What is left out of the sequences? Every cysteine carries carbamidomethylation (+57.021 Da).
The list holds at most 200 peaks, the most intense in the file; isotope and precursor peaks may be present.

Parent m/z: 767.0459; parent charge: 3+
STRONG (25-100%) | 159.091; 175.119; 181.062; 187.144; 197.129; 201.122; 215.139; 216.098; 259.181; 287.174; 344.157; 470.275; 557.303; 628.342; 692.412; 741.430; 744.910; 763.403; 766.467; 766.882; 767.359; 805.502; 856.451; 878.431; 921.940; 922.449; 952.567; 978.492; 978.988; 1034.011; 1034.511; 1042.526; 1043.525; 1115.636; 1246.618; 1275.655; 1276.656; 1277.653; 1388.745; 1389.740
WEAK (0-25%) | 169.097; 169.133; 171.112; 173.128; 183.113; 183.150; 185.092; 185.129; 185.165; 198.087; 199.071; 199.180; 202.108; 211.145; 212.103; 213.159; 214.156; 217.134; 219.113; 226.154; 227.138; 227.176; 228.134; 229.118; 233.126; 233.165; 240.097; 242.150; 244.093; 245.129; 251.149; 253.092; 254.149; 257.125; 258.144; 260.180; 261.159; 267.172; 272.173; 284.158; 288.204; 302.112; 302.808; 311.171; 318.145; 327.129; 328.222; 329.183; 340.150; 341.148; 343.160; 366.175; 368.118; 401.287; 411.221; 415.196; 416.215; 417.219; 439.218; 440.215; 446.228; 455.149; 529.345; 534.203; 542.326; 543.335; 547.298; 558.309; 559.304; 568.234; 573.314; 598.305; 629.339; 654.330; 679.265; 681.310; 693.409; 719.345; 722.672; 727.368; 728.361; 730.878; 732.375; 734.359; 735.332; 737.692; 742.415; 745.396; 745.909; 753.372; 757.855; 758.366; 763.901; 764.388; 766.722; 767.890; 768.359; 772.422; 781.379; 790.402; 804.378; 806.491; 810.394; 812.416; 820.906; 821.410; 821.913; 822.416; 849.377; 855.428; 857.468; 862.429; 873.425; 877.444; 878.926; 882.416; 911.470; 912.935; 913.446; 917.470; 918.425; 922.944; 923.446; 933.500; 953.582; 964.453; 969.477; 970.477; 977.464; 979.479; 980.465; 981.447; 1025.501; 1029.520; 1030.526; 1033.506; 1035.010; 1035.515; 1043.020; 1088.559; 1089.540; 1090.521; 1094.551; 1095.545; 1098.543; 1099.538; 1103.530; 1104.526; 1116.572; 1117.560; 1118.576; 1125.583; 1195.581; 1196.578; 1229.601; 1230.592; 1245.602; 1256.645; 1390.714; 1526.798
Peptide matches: {"SQQLSN(deam)DHICYFLYQILR": "98%"}
Modified residues: deamidation on N6; Elemental formula: C103H155N27O31S; Theoretical neutral mass: 2298.1103 Da; Cleavages seen: 16 of 17; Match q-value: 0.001; Source protein: Mitogen-activated protein kinase 3 (Mapk3, Q63844); Residues: 136-153; Neutral mass: 2298.116 Da; Order not fixed by the main ion series: S1-Q2
What each peak is: y1 at 175.119, y2 at 288.204, y3 at 401.287, y4 at 529.345, y5 at 692.412, y6 at 805.502, y7 at 952.567, y8 at 1115.636, y9 at 1275.655, y10 at 1388.745, y11^2 at 763.403, y12^2 at 820.906, y13^2 at 878.431, y14^2 at 921.940, y15^2 at 978.492, y16^2 at 1042.526, b2 at 216.098, b3 at 344.157, y12-17^2 at 812.416, y14-18^2 at 912.935, y15-18^2 at 969.477, y16-18^2 at 1033.506, y16-17^2 at 1034.011, b2-18 at 198.087, b2-17 at 199.071, b3-17 at 327.129, b4-17 at 440.215, int(QLS-18) at 311.171, int(QLS) at 329.183, int(DHI) at 366.175, int(N(deam)DH) at 368.118, int(SN(deam)DH) at 455.149, y11^2 13C at 763.901, y12^2 13C at 821.410, y12^2 13C2 at 821.913, y12^2 13C3 at 822.416, y13^2 13C at 878.926, y14^2 13C at 922.449, y14^2 13C2 at 922.944, y14^2 13C3 at 923.446, y15^2 13C at 978.988, y16-17^2 13C at 1034.511, y16-17^2 13C2 at 1035.010, y16-17^2 13C3 at 1035.515, y16^2 13C at 1043.020, y16^2 13C2 at 1043.525, y9 13C at 1276.656, y9 13C2 at 1277.653, y10 13C at 1389.740

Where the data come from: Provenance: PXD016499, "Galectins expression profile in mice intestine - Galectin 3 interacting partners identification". Species sampled: Mus musculus. Sample conditions: strain: C57BL/6; material: jejunum enterocytes. Digestion: trypsin. Precursors were fragmented using HCD.